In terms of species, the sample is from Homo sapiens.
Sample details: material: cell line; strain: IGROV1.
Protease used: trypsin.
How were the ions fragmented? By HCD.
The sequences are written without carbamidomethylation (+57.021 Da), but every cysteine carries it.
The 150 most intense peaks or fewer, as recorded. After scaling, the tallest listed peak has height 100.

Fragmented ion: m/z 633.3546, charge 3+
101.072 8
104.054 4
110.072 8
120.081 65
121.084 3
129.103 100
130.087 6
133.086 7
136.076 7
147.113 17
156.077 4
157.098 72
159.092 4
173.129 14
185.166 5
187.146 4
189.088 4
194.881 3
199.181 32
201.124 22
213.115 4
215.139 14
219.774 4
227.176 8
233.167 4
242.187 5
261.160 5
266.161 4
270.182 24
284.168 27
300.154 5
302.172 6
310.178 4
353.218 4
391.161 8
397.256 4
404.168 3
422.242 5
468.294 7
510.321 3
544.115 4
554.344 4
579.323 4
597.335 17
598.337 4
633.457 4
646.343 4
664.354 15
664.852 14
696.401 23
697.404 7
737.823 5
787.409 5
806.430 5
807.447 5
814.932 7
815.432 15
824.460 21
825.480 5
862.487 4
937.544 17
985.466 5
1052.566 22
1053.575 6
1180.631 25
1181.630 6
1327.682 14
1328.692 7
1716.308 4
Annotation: 101.07 immonium Q, 110.07 immonium H, 120.08 immonium F, 121.08 immonium F isotope, 129.10 a1, 130.09 y1-NH3, 147.11 y1, 157.10 b1, 173.13 internal SL-CO, 187.15 internal LT-CO, 189.09 internal TS, 201.12 internal SL, 215.14 internal LT, 242.19 a2, 261.16 internal LF, 266.16 y2-H2O, 270.18 b2, 284.17 y2, 300.15 internal VEA, 302.17 internal LTS, 353.22 b3-H2O, 391.16 internal FQD, 397.26 y3, 468.29 y4, 579.32 y5-H2O, 597.34 y5, 598.34 y5 isotope, 664.35 y11++, 664.85 y11++ isotope, 696.40 y6, 697.40 y6 isotope, 806.43 y14-NH3++, 807.45 y7-NH3, 814.93 y14++, 824.46 y7, 937.54 y8, 1052.57 y9, 1053.58 y9 isotope, 1180.63 y10, 1181.63 y10 isotope, 1327.68 y11, 1328.69 y11 isotope
Likeliest peptide: [+43.0058]-LLTSLFQDLQVEALHK [0.99]
PTMs: carbamylation on the N-terminus | Precursor error: +5.8 ppm | Cleavages seen: 13 of 15 | From protein: E3 ubiquitin-protein ligase UBR4 (UBR4, Q5T4S7) | Residues: 483-498 | Taxon: Homo sapiens | Observed mass: 1897.042 Da